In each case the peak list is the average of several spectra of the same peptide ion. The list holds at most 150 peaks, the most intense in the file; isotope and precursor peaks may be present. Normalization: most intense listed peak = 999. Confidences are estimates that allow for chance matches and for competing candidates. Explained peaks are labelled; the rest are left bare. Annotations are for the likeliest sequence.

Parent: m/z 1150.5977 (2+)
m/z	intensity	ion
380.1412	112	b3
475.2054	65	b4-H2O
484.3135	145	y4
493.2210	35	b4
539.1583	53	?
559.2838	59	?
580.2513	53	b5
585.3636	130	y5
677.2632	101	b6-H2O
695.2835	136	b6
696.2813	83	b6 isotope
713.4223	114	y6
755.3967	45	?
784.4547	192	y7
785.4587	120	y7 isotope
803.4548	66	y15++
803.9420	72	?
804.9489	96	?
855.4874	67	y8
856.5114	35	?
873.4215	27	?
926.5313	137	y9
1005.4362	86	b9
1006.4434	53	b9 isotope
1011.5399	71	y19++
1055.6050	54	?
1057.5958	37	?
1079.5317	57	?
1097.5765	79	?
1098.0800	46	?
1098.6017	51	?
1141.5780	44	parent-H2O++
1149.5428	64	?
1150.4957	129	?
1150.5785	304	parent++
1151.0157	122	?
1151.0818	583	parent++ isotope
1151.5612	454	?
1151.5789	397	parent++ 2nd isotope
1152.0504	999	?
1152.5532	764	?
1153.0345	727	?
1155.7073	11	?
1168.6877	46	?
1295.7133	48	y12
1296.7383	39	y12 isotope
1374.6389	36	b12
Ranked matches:
* DYTLSDPNVQLQAAAQTPVLR (prob. 99%)
Mods: none | Calculated monoisotopic mass: 2299.1808 Da | Order not fixed by the main ion series: D1-Y2, P7-V9, Q10-Q12, P18-R21

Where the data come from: Sample origin: Zea mays. Fragmented by CID.